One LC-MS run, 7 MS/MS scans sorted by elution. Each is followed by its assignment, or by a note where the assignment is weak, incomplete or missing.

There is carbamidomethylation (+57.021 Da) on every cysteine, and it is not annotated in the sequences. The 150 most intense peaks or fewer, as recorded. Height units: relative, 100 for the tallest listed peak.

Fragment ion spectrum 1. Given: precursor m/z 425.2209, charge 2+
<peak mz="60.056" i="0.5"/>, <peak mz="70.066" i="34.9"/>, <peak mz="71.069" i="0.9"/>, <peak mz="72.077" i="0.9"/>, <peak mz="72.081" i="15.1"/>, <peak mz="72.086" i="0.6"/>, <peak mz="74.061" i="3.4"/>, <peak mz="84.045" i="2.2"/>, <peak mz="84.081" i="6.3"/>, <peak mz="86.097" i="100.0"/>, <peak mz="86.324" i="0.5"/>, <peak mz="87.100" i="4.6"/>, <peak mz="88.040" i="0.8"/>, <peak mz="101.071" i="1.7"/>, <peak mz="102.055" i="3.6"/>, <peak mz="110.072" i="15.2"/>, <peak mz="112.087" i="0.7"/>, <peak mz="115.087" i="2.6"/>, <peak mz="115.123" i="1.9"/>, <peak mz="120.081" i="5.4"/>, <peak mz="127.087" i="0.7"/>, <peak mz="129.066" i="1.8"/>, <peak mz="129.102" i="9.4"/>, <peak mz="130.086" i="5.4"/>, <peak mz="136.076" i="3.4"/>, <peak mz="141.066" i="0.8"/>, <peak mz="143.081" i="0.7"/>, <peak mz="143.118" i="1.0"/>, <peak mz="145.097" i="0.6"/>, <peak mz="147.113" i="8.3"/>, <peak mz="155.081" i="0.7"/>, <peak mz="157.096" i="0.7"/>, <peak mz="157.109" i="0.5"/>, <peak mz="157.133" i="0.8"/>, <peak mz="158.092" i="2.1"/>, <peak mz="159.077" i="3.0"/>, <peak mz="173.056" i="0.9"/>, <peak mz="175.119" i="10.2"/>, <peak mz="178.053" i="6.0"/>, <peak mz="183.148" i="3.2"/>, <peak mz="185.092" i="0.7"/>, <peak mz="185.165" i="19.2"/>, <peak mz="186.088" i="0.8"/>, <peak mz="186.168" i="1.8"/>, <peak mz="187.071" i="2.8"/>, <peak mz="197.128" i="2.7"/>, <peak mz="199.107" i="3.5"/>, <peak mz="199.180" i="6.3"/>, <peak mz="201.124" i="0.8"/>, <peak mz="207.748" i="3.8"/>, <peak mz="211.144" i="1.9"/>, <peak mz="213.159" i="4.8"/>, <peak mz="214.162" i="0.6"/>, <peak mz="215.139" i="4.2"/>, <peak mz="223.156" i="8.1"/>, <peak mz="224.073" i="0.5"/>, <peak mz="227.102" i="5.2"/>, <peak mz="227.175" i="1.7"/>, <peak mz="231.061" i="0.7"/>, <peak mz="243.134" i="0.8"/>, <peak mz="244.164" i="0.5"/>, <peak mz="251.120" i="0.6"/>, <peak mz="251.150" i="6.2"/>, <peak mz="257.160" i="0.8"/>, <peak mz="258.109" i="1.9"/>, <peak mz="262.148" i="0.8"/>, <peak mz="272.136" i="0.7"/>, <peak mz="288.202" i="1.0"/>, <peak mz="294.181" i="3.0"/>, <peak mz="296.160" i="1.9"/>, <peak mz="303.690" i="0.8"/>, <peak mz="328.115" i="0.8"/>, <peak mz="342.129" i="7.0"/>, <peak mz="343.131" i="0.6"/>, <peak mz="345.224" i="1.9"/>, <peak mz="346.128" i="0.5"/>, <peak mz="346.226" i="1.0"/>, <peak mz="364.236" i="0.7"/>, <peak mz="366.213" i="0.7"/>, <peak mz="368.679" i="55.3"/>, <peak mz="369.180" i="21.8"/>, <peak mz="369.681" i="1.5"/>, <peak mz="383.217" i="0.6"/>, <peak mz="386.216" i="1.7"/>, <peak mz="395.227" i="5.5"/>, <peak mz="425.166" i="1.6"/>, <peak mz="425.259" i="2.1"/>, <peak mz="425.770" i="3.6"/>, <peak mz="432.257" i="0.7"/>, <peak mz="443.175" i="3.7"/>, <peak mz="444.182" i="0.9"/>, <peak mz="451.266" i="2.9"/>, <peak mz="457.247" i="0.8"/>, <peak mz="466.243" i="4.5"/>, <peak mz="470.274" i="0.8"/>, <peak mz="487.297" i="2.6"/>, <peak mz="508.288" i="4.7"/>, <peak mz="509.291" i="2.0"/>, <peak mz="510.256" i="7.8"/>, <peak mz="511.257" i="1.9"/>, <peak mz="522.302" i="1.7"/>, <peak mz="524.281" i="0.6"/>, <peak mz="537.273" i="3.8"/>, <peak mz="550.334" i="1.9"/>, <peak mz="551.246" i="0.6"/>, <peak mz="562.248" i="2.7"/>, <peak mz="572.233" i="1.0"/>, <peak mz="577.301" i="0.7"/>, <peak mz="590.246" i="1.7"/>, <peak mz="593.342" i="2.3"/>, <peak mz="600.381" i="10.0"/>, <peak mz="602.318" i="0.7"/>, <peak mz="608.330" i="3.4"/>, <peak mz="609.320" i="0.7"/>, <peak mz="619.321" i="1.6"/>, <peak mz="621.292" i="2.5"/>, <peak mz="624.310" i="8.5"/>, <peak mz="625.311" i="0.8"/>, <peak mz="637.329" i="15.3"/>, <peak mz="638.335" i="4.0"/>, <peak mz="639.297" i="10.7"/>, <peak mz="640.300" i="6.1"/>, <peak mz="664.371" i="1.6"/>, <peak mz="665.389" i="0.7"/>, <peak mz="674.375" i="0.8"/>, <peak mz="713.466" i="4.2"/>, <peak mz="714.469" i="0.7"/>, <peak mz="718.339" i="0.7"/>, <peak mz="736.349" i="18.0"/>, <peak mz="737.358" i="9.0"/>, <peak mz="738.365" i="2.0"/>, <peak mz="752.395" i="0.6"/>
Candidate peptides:
* LPEDTFK	0.99
Molecular formula: C39H60N8O13 | Neutral mass: 848.427 Da | Residues whose order the peaks leave open: none
Annotated peaks:
147.113: y1+
294.181: y2+
395.227: y3+
510.256: y4+
639.297: y5+
736.349: y6+
368.679: y6++
211.144: b2+
129.102: y1-H2O+
130.086: y1-NH3+
621.292: y5-H2O+
718.339: y6-H2O+
183.148: a2+
199.107: int(PE-CO)
227.102: int(PE)
342.129: int(PED)
443.175: int(PEDT)
590.246: int(PEDTF)
70.066: P immonium
74.061: T immonium
84.045: E-H2O immonium
84.081: K-NH3 immonium
86.097: L/I immonium
88.040: D immonium
102.055: E immonium
120.081: F immonium
71.069: P immonium isotope
87.100: L/I immonium isotope
343.131: int(PED) isotope
369.180: y6++ isotope
369.681: y6++ 2nd isotope
444.182: int(PEDT) isotope
511.257: y4+ isotope
640.300: y5+ isotope
737.358: y6+ isotope
738.365: y6+ 2nd isotope
Further peaks fit a co-eluting peptide: HLIALQR (2+, m/z 425.77): y1+ 175.119, b2+ 251.150, b3+ 364.236, y4+ 487.297, y5+ 600.381, y6+ 713.466

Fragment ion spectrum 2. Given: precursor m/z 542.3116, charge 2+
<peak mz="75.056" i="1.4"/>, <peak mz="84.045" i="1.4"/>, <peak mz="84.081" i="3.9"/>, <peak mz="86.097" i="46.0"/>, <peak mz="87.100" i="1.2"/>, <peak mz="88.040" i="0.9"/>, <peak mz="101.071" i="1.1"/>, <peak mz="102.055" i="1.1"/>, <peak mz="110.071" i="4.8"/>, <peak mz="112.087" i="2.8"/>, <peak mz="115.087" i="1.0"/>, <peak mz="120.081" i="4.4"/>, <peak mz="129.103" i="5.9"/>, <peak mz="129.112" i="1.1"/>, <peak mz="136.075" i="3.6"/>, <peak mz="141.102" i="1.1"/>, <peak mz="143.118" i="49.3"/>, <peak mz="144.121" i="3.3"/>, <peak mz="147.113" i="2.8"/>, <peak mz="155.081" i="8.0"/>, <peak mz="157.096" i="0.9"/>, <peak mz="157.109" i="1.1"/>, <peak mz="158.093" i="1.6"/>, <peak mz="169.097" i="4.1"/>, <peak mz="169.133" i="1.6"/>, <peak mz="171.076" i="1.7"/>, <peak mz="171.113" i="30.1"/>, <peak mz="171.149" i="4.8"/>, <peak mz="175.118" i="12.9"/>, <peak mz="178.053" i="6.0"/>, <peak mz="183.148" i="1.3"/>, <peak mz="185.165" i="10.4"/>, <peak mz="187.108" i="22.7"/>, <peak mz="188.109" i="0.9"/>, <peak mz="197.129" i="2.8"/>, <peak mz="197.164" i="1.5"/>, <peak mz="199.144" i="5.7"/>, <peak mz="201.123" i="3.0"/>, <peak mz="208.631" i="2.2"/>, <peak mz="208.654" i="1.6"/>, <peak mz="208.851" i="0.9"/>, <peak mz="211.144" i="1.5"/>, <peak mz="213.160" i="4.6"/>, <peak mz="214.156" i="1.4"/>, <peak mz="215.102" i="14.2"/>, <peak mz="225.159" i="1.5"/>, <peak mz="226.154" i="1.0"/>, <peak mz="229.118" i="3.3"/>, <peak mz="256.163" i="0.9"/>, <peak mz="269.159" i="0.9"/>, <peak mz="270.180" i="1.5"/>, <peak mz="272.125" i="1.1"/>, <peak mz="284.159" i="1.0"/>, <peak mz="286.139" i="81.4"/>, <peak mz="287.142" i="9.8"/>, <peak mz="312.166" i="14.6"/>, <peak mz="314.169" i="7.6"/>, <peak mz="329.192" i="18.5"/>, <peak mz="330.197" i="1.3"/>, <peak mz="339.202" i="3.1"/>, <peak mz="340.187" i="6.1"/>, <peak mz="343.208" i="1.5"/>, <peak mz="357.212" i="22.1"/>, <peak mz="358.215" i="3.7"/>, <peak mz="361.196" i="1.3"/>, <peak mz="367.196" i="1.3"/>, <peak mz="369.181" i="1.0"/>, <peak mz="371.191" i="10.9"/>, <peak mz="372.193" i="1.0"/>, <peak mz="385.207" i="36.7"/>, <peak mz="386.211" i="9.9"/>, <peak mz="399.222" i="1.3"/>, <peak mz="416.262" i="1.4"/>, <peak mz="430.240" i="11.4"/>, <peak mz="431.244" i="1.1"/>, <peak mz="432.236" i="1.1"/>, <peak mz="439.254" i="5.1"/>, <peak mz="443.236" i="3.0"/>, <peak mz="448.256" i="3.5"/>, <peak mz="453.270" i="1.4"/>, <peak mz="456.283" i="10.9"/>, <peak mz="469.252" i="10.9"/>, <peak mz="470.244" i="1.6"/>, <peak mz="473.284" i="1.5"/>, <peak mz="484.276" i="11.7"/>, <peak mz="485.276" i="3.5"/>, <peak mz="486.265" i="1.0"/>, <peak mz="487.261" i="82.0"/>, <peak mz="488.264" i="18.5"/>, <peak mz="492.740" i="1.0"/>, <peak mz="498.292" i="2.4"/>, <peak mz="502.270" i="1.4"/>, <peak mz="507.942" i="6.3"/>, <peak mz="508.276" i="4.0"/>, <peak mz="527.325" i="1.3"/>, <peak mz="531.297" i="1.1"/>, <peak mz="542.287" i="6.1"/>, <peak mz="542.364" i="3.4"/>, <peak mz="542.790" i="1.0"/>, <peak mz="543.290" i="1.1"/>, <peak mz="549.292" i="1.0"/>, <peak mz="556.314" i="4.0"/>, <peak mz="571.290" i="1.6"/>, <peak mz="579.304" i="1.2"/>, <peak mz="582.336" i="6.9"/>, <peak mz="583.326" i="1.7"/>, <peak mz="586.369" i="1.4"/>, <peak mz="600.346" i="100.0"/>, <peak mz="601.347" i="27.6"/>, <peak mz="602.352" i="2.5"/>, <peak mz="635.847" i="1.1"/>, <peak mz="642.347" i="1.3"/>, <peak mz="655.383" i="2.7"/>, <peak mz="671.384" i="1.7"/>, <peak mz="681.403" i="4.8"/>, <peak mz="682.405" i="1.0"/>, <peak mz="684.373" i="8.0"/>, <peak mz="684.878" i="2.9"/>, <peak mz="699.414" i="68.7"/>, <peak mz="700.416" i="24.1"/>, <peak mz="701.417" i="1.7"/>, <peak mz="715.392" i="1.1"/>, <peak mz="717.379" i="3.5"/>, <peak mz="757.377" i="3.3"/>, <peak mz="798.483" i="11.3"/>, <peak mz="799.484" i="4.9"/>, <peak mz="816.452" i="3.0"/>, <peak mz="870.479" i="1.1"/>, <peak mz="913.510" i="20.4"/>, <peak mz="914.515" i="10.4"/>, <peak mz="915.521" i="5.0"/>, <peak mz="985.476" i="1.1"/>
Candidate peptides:
* GIDVVIGTPGR	0.99
Molecular formula: C47H82N14O15 | Neutral mass: 1082.609 Da | Residues whose order the peaks leave open: G1-I2, P9-G10
Annotated peaks:
175.118: y1+
329.192: y3+
430.240: y4+
487.261: y5+
600.346: y6+
699.414: y7+
798.483: y8+
913.510: y9+
171.113: b2+
286.139: b3+
385.207: b4+
484.276: b5+
157.109: y1-H2O+
158.093: y1-NH3+
312.166: y3-NH3+
469.252: y5-H2O+
582.336: y6-H2O+
681.403: y7-H2O+
448.256: y9-H2O++
367.196: b4-H2O+
143.118: a2+
357.212: a4+
456.283: a5+
155.081: int(PG)
171.149: int(VV-CO)
185.165: int(VI-CO)
187.108: int(DV-CO)
199.144: int(VV)
201.123: int(ID-CO)
213.160: int(VI)
215.102: int(DV)
229.118: int(ID)
270.180: int(VIG)
314.169: int(DVV)
86.097: L/I immonium
88.040: D immonium
112.087: R-NH3 immonium
129.112: R immonium
87.100: L/I immonium isotope
144.121: a2+ isotope
188.109: int(DV-CO) isotope
287.142: b3+ isotope
330.197: y3+ isotope
358.215: a4+ isotope
386.211: b4+ isotope
431.244: y4+ isotope
485.276: b5+ isotope
488.264: y5+ isotope
601.347: y6+ isotope
602.352: y6+ 2nd isotope
682.405: y7-H2O+ isotope
700.416: y7+ isotope
701.417: y7+ 2nd isotope
799.484: y8+ isotope
914.515: y9+ isotope
915.521: y9+ 2nd isotope

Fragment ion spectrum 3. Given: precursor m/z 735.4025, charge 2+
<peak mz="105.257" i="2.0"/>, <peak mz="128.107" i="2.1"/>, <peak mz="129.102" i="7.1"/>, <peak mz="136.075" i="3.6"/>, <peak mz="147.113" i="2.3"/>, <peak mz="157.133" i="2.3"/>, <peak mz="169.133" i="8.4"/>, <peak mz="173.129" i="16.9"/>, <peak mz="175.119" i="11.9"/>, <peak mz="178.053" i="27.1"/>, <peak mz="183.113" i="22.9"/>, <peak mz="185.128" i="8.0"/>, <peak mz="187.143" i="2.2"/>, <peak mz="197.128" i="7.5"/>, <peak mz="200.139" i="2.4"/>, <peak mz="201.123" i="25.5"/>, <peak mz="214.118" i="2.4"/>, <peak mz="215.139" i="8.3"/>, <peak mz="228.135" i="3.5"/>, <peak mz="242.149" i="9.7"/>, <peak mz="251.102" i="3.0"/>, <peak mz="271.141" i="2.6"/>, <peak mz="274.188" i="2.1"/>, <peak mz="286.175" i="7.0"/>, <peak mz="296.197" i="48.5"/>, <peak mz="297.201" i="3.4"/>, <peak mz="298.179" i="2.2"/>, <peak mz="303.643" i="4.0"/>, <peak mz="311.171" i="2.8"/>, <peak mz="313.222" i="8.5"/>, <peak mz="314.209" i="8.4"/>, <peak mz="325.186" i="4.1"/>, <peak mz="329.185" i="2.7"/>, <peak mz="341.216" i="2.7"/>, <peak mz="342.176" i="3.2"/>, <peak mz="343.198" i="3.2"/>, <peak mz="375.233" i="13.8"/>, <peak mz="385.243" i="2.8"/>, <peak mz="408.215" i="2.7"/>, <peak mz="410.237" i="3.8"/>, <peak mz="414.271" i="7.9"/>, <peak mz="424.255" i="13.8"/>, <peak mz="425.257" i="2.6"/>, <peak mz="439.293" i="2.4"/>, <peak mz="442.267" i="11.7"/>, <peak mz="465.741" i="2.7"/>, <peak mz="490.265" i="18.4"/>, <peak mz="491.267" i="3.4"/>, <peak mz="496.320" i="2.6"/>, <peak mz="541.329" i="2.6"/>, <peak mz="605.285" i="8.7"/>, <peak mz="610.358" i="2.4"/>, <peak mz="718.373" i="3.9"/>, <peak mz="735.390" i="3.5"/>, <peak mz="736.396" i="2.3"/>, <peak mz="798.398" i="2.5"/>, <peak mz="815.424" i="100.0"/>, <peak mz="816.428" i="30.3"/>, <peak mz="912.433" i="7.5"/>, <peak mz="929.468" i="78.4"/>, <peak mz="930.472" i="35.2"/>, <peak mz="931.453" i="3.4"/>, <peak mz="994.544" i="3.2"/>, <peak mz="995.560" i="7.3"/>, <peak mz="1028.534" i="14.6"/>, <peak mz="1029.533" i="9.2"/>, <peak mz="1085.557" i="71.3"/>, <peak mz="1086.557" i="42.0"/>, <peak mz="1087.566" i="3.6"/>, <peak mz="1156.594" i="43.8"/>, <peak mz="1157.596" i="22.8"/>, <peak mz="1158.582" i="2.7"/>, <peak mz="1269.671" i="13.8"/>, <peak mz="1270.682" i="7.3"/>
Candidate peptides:
* VTLAGVNPLDDTVR	0.99
Molecular formula: C63H108N18O22 | Neutral mass: 1468.790 Da | Residues whose order the peaks leave open: V1-T2
Annotated peaks:
175.119: y1+
274.188: y2+
375.233: y3+
490.265: y4+
605.285: y5+
718.373: y6+
815.424: y7+
408.215: y7++
929.468: y8+
1028.534: y9+
1085.557: y10+
1156.594: y11+
1269.671: y12+
201.123: b2+
314.209: b3+
385.243: b4+
442.267: b5+
541.329: b6+
798.398: y7-NH3+
912.433: y8-NH3+
183.113: b2-H2O+
296.197: b3-H2O+
424.255: b5-H2O+
173.129: a2+
414.271: a5+
157.133: int(LA-CO)
185.128: int(LA)
187.143: int(TL-CO)
197.128: int(TL-H2O)
214.118: int(VN)
215.139: int(TL)
228.135: int(AGV)
242.149: int(LAG)
271.141: int(GVN)
286.175: int(TLA)
311.171: int(VNP)
325.186: int(NPL)
341.216: int(LAGV)
342.176: int(AGVN)
343.198: int(TLAG)
297.201: b3-H2O+ isotope
425.257: b5-H2O+ isotope
491.267: y4+ isotope
816.428: y7+ isotope
930.472: y8+ isotope
1029.533: y9+ isotope
1086.557: y10+ isotope
1087.566: y10+ 2nd isotope
1157.596: y11+ isotope
1270.682: y12+ isotope

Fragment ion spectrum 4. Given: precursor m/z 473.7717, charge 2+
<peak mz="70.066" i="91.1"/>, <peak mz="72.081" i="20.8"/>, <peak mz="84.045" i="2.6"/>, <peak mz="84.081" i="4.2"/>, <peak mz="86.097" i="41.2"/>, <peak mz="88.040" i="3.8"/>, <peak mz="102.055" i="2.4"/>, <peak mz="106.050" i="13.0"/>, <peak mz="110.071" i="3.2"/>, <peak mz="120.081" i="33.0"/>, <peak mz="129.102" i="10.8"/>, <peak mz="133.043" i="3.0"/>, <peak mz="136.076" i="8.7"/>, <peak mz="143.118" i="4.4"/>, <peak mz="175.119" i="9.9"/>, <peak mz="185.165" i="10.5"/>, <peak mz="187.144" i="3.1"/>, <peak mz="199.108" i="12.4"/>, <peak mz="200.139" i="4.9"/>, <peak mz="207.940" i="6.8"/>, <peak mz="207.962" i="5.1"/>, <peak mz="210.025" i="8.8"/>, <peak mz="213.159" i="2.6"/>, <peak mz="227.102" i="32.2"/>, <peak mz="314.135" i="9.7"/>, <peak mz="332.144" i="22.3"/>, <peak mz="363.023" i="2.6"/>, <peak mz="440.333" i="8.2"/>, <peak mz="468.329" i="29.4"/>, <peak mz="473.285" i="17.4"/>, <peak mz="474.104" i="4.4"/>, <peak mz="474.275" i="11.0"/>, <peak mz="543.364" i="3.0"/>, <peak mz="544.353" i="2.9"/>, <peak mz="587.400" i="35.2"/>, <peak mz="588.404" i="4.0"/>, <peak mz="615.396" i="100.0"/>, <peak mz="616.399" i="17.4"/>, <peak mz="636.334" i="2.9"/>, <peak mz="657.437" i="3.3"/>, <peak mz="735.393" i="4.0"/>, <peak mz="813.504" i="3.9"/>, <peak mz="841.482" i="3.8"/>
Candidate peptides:
* RVVIFPES	0.75
Neutral mass: 945.529 Da
Annotated peaks:
106.050: y1+
332.144: y3+
468.329: b4+
615.396: b5+
841.482: b7+
88.040: y1-H2O+
314.135: y3-H2O+
440.333: a4+
587.400: a5+
185.165: int(VI-CO)
199.108: int(PE-CO)
213.159: int(VI)
227.102: int(PE)
70.066: P immonium
72.081: V immonium
84.045: E-H2O immonium
86.097: L/I immonium
102.055: E immonium
120.081: F immonium
588.404: a5+ isotope
616.399: b5+ isotope

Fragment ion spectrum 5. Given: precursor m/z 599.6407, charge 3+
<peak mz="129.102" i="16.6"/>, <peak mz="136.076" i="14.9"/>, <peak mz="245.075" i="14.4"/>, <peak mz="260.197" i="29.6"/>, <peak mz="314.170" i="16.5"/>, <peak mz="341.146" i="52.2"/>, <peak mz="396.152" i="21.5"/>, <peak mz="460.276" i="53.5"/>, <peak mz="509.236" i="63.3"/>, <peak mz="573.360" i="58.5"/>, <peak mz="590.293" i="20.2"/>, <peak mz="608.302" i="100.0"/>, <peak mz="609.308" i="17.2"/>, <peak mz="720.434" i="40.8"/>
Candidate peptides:
* EEHLVPGADEFLAELK	0.90
Molecular formula: C81H125N19O27 | Neutral mass: 1795.900 Da | Residues whose order the peaks leave open: E1-H3, P6-E10, A13-E14, L15-K16
Annotated peaks:
260.197: y2+
460.276: y4+
573.360: y5+
720.434: y6+
396.152: b3+
509.236: b4+
608.302: b5+
129.102: y1-H2O+
590.293: b5-H2O+
245.075: int(DE)
314.170: int(LAE)
341.146: int(PGAD)
609.308: b5+ isotope

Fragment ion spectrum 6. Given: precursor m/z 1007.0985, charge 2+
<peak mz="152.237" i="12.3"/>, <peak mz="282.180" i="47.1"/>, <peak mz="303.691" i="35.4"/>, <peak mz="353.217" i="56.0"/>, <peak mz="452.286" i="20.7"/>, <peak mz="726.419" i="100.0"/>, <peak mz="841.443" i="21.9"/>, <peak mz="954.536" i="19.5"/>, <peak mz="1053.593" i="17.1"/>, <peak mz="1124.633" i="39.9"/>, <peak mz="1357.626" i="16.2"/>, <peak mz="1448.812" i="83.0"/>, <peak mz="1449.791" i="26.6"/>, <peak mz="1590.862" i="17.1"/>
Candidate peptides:
* VIPLAAPNLAVLDPNVAVAR	0.90
Molecular formula: C92H157N25O25 | Neutral mass: 2012.182 Da | Residues whose order the peaks leave open: V1-A6, P7-L9, P14-R20
Annotated peaks:
726.419: y7+
841.443: y8+
954.536: y9+
1053.593: y10+
1124.633: y11+
1448.812: y14+
282.180: int(PLA)
353.217: int(PLAA)

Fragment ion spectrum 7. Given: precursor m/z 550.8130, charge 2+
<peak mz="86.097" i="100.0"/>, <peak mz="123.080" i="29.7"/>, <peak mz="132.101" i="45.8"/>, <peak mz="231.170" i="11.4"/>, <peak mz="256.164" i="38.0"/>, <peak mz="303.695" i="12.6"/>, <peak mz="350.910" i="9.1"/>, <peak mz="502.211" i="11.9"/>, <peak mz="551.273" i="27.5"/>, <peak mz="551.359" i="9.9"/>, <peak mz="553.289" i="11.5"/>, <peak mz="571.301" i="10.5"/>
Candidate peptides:
* AALLSDLADVL	0.90
Molecular formula: C49H85N11O17 | Neutral mass: 1099.611 Da | Residues whose order the peaks leave open: A1-L3, L4-D6, L7-D9
Annotated peaks:
132.101: y1+
231.170: y2+
256.164: b3+
571.301: b6+
553.289: b6-H2O+
86.097: L/I immonium

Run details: The specimen is from Amycolatopsis mediterranei S699. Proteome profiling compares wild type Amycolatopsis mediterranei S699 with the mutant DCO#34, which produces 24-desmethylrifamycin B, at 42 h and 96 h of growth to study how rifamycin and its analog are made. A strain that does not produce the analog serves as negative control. Cells lysed in SDS/DTT buffer with heat-freeze cycles and bead beating, acetone/TCA precipitation, trypsin digestion (in-solution or in-gel), nanoLC C18 reversed-phase with data-dependent MS/MS on an Orbitrap. Sample conditions: material: cells. Peptides were produced with trypsin as the protease. The experiment used Q Exactive as its mass spectrometer.